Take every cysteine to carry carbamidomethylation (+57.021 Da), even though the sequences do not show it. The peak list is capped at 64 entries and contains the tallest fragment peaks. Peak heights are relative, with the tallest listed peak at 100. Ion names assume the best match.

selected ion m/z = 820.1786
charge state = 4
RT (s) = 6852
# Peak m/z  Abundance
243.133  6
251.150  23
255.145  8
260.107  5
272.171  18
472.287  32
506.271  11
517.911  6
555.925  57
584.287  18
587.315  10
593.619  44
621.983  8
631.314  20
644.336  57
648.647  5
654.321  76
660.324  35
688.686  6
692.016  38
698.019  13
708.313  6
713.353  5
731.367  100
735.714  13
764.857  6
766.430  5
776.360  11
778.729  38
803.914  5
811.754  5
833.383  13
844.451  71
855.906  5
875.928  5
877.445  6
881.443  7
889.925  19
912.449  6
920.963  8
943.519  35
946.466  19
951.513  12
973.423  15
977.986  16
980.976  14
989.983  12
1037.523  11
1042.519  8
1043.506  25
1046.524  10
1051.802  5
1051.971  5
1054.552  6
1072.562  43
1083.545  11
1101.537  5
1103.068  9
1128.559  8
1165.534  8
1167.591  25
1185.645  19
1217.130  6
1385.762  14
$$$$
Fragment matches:
272.171 y2
472.287 y4
587.315 y5
644.336 y6
731.367 y7
844.451 y8
943.519 y9
1072.562 y10
1185.645 y11
1385.762 y13
251.150 b2
973.423 b8
776.360 b13 2+
517.911 b13 3+
833.383 b14 2+
555.925 b14 3+
889.925 b15 2+
593.619 b15 3+
946.466 b16 2+
631.314 b16 3+
989.983 b17 2+
660.324 b17 3+
1046.524 b18 2+
698.019 b18 3+
1103.068 b19 2+
735.714 b19 3+
1167.591 b20 2+
778.729 b20 3+
1217.130 b21 2+
811.754 b21 3+
255.145 y2-NH3
713.353 y7-H2O
1054.552 y10-H2O
980.976 b17-H2O 2+
1037.523 b18-H2O 2+
243.133 LE internal
Ranking: {"HISDLYEDLRDGHNLISLLEVLSGDSLPR at M+1": "high, 90%"}
Chemical formula: C143H230N40O48; Calculated monoisotopic mass: 3275.6786 Da; Intensity explained: 72%; Protein match: Plectin (PLEC, Q15149); Residues: 199-227; Organism: Homo sapiens; Order not fixed by the main ion series: H1-I2, S3-D8, L9-H13, S26-L27, P28-R29

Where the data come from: The sample was prepared from Homo sapiens. The sample: material: lung tissue; clinical group: lung adenocarcinoma tumor; method: nanoLC-MS/MS, Q Exactive Plus, data-dependent, label-free. Digestion: trypsin. Fragmentation by HCD.